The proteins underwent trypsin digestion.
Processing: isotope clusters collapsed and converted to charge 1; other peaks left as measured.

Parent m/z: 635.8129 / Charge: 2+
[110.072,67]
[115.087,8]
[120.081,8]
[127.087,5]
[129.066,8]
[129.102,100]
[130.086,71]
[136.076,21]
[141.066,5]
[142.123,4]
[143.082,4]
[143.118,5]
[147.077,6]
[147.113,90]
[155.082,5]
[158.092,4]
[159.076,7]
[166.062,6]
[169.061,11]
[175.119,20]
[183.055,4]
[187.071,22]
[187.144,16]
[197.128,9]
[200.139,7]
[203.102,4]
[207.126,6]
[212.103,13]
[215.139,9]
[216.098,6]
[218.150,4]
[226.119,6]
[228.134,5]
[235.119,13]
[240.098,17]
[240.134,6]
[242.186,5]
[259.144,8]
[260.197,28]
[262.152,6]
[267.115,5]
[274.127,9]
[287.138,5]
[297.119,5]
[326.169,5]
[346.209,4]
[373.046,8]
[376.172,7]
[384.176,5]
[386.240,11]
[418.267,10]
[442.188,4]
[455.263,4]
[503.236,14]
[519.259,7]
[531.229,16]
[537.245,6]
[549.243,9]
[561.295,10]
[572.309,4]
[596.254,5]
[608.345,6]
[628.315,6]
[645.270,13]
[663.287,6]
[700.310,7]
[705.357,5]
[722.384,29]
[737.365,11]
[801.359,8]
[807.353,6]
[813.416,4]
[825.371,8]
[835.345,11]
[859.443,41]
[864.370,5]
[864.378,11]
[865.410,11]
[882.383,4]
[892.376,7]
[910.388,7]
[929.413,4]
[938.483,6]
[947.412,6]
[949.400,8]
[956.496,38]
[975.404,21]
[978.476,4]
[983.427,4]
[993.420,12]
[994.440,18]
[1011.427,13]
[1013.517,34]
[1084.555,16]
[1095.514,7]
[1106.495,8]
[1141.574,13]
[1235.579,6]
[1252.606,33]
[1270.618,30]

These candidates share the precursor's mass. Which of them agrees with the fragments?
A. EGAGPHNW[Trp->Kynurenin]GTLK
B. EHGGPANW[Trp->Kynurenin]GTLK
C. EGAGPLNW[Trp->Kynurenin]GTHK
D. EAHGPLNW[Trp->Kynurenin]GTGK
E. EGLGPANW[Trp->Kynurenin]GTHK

A, i.e. EGAGPHNW[Trp->Kynurenin]GTLK. In terms of matched b and y ions, the counts are 15 for A, 10 for B, 7 for C, 2 for D and 4 for E.

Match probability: 0.90
Fragment ions:
  110.072 Imm-H
  127.087 int GP-CO
  129.066 int GA
  129.102 y1-H2O
  130.086 y1-NH3
  147.113 y1
  155.082 int GP
  159.076 a2
  169.061 b2-H2O
  187.071 b2
  187.144 int TL-CO
  197.128 int TL-H2O
  207.126 int PH-CO
  215.139 int TL
  226.119 int AGP
  235.119 int PH
  240.098 b3-H2O
  242.186 y2-H2O
  260.197 y2
  297.119 b4-H2O
  418.267 y4
  531.229 b6-H2O
  549.243 b6
  596.254 int PHNW[Trp->Kynurenin]G
  608.345 y5
  645.270 b7-H2O
  663.287 b7
  705.357 y6-NH3
  722.384 y6
  835.345 b8-H2O
  859.443 y7
  882.383 a9
  892.376 b9-H2O
  910.388 b9
  938.483 y8-H2O
  956.496 y8
  993.420 b10-H2O
  1011.427 b10
  1013.517 y9
  1084.555 y10
  1106.495 b11-H2O
  1141.574 y11
  1270.618 parent